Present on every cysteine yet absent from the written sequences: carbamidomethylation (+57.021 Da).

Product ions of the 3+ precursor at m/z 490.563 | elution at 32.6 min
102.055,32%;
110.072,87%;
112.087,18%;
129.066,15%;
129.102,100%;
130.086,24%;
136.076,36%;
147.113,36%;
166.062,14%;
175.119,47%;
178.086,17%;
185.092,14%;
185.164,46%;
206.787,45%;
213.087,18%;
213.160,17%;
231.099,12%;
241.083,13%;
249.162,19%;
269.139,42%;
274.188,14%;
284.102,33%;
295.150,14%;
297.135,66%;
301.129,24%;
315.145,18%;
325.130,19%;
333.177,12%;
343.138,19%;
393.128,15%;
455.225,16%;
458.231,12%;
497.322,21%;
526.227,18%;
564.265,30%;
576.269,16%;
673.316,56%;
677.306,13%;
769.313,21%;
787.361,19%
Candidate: (ac)-YHPDKNPNEGEK
Probability correct: 99%
Modified residues: acetylation on the N-terminus; Chemical formula: C63H92N18O23; Share of listed intensity explained: 49%; Backbone bonds with an ion: 7 of 11; Organism: Homo sapiens; Stretches of unproven order: Y1-H2, P3-D4, N8-E9, G10-E11
Identified fragments: 147.113 is y1; 333.177 is y3; 576.269 is y5; 673.316 is y6; 787.361 is y7; 458.231 is y8^2; 564.265 is y10^2; 343.138 is b2; 129.102 is y1-H2O; 130.086 is y1-NH3; 325.130 is b2-H2O; 178.086 is a1; 315.145 is a2; 455.225 is PDKN internal; 102.055 is immonium E; 110.072 is immonium H; 136.076 is immonium Y

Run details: Material from Homo sapiens was analysed. Recorded for this sample: strain: OVISE; material: cultured cells; genotype: ARID1A mutant with tet-inducible wild-type ARID1A; treatment: doxycycline (ARID1A induction); dose: 1 µg/ml; time: 96 h; medium: RPMI 1640 with 10% fetal calf serum. Proteolysis: trypsin. Fragmentation = HCD.